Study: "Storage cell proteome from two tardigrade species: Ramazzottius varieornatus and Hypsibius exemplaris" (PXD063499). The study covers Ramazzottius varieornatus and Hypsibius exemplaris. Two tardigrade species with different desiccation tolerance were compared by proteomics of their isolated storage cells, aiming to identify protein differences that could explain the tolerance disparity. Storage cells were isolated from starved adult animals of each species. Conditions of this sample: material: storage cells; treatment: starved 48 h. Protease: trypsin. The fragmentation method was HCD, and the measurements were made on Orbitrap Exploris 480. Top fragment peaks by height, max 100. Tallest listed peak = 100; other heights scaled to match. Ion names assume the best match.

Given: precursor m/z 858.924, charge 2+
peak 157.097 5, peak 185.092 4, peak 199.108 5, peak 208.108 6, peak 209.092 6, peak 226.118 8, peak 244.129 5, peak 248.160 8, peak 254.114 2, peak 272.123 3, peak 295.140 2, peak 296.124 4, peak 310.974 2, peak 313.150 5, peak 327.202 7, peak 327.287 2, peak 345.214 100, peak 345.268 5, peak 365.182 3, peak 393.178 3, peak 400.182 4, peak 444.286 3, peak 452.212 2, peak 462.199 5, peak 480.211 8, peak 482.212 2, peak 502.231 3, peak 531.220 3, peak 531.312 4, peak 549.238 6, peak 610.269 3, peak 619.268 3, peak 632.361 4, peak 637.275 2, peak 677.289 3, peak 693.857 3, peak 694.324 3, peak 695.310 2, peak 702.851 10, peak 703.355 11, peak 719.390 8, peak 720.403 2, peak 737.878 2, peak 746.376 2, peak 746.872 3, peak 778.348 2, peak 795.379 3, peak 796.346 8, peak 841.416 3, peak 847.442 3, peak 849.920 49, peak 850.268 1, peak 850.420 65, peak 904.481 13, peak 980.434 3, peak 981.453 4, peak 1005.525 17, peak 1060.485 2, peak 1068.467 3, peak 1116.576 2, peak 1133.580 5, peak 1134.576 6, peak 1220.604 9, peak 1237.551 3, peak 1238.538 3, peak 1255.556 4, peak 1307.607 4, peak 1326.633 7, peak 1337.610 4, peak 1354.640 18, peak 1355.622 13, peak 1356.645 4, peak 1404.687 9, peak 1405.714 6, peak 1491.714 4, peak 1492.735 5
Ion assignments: 248.160 is y2, 345.214 is y3, 444.286 is y4, 531.312 is y5, 632.361 is y6, 719.390 is y7, 847.442 is y8, 904.481 is y9, 1005.525 is y10, 1133.580 is y11, 1220.604 is y12, 1404.687 is y14, 702.851 is y14²⁺, 1491.714 is y15, 746.376 is y15²⁺, 226.118 is b2, 313.150 is b3, 327.202 is y3-H2O, 693.857 is y14-H2O²⁺, 208.108 is b2-H2O, 209.092 is b2-NH3, 295.140 is b3-H2O, 296.124 is b3-NH3, 393.178 is b4-NH3, 480.211 is b5-NH3, 694.324 is b7-H2O, 695.310 is b7-NH3, 796.346 is b8-NH3, 980.434 is b10-H2O, 1068.467 is b11-NH3, 1255.556 is b13-H2O, 1354.640 is b14-H2O, 1355.622 is b14-NH3, 849.920 is p-H2O²⁺, 850.420 is p-NH3²⁺, 157.097 is int. PS-CO, 185.092 is int. PS, 199.108 is int. PT, 254.114 is int. SPS-H2O, 272.123 is int. SPS, 400.182 is int. PSSQ, 703.355 is y14²⁺+i, 746.872 is y15²⁺+i, 1134.576 is y11+i
Peptide call: QPSPSSQTGQSTSVPTK [99%]
Modified residues: none | Calculated mass: 1715.8326 Da | Share of listed intensity explained: 81% | Organism: Ramazzottius varieornatus